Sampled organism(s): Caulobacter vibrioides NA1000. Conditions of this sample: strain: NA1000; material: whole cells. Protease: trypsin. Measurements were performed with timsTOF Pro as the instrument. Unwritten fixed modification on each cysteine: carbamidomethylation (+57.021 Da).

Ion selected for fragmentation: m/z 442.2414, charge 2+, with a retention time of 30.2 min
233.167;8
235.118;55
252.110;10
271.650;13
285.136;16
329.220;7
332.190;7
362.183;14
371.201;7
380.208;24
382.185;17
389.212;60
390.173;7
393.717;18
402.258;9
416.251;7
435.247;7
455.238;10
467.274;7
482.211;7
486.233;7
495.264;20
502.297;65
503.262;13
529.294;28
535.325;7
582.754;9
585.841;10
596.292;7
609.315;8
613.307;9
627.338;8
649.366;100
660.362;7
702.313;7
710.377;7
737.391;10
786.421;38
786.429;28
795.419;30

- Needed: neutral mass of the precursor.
  A neutral mass of 882.468 Da follows from (m/z − 1.00728) × 2.

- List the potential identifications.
  PHFIGGQK (99%)

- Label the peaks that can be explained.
  235.118 -> b2+, 285.136 -> internal HF, 332.190 -> y3+, 371.201 -> y4-H2O+, 382.185 -> b3+, 389.212 -> y4+, 393.717 -> y7++, 455.238 -> internal HFIG, 467.274 -> a4+, 495.264 -> b4+, 502.297 -> y5+, 609.315 -> b6+, 649.366 -> y6+, 786.429 -> y7+

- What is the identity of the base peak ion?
  Identity of m/z 649.366: y6+ - the last 6 residues (FIGGQK), charge 1+.

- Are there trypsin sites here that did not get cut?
  None present.

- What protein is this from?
  methylmalonate-semialdehyde dehydrogenase (CoA acylating) (iolA, A0A0H3C960), residues 6 to 13.

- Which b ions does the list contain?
  b2, b3, b4 and b6.